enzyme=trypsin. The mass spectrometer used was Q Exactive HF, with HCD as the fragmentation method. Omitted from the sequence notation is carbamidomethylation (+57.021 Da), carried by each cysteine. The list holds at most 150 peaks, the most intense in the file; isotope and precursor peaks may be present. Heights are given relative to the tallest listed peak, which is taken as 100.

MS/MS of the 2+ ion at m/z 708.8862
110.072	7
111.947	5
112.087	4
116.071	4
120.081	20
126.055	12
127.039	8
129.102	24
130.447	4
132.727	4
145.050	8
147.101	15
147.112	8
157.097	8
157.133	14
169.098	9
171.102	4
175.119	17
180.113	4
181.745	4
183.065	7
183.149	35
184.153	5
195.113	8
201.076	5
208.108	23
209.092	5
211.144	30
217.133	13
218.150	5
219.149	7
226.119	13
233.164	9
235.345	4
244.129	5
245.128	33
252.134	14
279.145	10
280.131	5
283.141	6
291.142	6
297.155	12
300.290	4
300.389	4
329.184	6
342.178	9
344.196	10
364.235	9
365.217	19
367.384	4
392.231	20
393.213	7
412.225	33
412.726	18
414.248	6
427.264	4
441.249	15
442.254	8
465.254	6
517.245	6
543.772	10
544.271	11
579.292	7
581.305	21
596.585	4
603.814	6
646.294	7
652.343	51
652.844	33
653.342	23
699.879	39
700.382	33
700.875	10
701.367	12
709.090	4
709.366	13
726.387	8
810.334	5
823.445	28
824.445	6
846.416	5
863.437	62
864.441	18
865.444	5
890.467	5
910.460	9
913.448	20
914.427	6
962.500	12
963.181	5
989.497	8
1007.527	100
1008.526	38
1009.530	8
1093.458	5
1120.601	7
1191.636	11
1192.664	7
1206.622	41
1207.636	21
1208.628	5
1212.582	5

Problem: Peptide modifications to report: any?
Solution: No, none.

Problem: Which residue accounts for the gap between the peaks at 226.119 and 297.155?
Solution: The match is alanine (A): gap 71.036, residue mass 71.037.

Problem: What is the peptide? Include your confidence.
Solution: QPALPSPPSQPAAR [0.99]

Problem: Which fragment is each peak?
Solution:
y1 175.119
y4 414.248
y7 726.387
y8 823.445
y8^2 412.225
y9 910.460
y10 1007.527
y11 1120.601
y12 1191.636
b2 226.119
b3 297.155
b2-H2O 208.108
b2-NH3 209.092
b3-H2O 279.145
b3-NH3 280.131
b4-H2O 392.231
b4-NH3 393.213
prec-H2O^2 699.879
Imm-R-NH3 112.087
y8^2 M+1 412.726
prec-H2O^2 M+1 700.382
y8 M+1 824.445
y10 M+1 1008.526
y10 M+2 1009.530

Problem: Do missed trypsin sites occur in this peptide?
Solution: The peptide contains none.